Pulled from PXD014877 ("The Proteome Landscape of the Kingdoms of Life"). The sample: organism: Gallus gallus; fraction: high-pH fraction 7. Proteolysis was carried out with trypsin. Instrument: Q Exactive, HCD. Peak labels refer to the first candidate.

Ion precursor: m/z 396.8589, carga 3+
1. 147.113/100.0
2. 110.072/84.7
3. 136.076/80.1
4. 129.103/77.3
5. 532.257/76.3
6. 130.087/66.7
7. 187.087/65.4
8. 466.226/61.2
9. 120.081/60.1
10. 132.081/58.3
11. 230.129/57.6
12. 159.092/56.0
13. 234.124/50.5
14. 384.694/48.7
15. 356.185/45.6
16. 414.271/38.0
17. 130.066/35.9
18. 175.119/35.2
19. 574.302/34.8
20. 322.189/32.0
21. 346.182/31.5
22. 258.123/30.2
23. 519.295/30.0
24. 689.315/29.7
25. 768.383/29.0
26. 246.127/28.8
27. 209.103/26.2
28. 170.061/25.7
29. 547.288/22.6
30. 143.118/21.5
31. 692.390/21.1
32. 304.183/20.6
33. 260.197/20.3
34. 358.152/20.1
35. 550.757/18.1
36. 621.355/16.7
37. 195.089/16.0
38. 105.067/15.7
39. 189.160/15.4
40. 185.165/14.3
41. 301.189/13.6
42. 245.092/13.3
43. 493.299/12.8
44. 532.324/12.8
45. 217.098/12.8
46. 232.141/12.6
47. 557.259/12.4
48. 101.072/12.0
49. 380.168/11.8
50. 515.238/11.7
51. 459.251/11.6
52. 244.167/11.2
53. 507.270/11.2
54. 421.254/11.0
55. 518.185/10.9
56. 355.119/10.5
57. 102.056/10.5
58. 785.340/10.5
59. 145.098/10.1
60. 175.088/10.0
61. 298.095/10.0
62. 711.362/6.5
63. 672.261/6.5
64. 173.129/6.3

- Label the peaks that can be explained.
  147.11,y1 +K
260.20,y2 +L
414.27,y4 +PG
574.30,y5 +C(+57.02)
711.36,y6 +H
356.19,y6^2+
768.38,y7 +G
384.69,y7^2+
466.23,y8^2+ +Y
258.12,b2 +AW
129.10,y1-H2O
130.09,y1-NH3
550.76,y9-NH3^2+
230.13,a2
195.09,internal-GH
298.10,internal-HC(+57.02)
355.12,internal-GHC(+57.02)
358.15,internal-YGH
518.19,internal-YGHC(+57.02)
110.07,H immonium
136.08,Y immonium
159.09,W immonium

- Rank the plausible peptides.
  AWYGHC(+57.02)PGLK, probability 99%

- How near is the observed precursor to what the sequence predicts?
  Theory gives m/z 396.8588; the error is then +0.2 ppm.

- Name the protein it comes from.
  Pyruvate dehydrogenase E1 component subunit beta, mitochondrial (PDHB, P11177, Homo sapiens), residues 164 to 173 (other genes whose proteins hold it: 6).

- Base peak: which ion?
  m/z: 147.113 | Ion: y1 | Description: the last residue (K), charge 1+

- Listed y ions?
  y1, y2, y4, y5, y6, y7 and y8.